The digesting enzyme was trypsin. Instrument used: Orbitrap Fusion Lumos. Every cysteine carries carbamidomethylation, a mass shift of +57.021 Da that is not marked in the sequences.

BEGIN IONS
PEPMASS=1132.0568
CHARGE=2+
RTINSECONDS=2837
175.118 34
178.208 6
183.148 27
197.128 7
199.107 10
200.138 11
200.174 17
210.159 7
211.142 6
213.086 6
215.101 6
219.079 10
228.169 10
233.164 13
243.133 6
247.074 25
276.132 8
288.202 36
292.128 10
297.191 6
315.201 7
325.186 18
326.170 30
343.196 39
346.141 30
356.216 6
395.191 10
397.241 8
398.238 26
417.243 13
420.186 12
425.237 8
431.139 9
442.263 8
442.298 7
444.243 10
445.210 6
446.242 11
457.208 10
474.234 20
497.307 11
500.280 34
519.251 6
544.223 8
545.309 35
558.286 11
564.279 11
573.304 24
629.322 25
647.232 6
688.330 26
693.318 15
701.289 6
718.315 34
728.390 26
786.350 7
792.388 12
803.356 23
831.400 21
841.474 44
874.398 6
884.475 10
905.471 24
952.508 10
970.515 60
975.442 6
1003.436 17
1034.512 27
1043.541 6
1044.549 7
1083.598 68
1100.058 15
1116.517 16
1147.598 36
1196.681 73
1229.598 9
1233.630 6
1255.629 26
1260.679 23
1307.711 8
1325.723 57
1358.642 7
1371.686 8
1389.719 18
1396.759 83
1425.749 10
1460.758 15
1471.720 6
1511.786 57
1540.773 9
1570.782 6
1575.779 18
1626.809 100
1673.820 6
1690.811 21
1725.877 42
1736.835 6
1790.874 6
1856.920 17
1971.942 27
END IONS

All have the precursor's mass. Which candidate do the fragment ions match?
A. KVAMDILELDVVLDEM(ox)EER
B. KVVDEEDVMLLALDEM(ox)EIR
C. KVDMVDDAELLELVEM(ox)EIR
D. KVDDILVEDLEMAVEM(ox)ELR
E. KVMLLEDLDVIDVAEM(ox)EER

Choice C (KVDMVDDAELLELVEM(ox)EIR).

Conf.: confident, 99%
Explained peaks:
  1626.809 y14-CH4SO
  1396.759 y12-CH4SO
  1196.681 y10-CH4SO
  1083.598 y9-CH4SO
  970.515 y8-CH4SO
  1511.786 y13-CH4SO
  1325.723 y11-CH4SO
  841.474 y7-CH4SO
  1725.877 y15-CH4SO
  343.196 b3
  1147.598 y9
  288.202 y2
  545.309 a5
  175.118 y1
  500.280 y4-CH4SO
  326.170 b3-NH3
  346.141 int(VDM)
  1971.942 y17-CH4SO
  1034.512 y8
  688.330 b6
  728.390 y6-CH4SO
  629.322 y5-CH4SO
  573.304 b5
  905.471 y7
  1260.679 y10
  803.356 b7
  1690.811 y14
  474.234 b4
  325.186 b3-H2O
  1389.719 y11
  1575.779 y13
  1856.920 y16-CH4SO
  1003.436 b9
  200.174 a2
  1116.517 b10
  1100.058 precursor-CH4SO^2
  693.318 y5
  1460.758 y12
  417.243 y3
  792.388 y6
  446.242 a4
  564.279 y4
  228.169 b2
  457.208 b4-NH3
  1229.598 b11
  431.139 int(DDAE)
  315.201 a3
  1358.642 b12
  210.159 b2-H2O
  445.210 int(VDMV)
  1570.782 b14
  356.216 int(ELL)
  874.398 b8
  1471.720 b13
  211.142 b2-NH3
  975.442 a9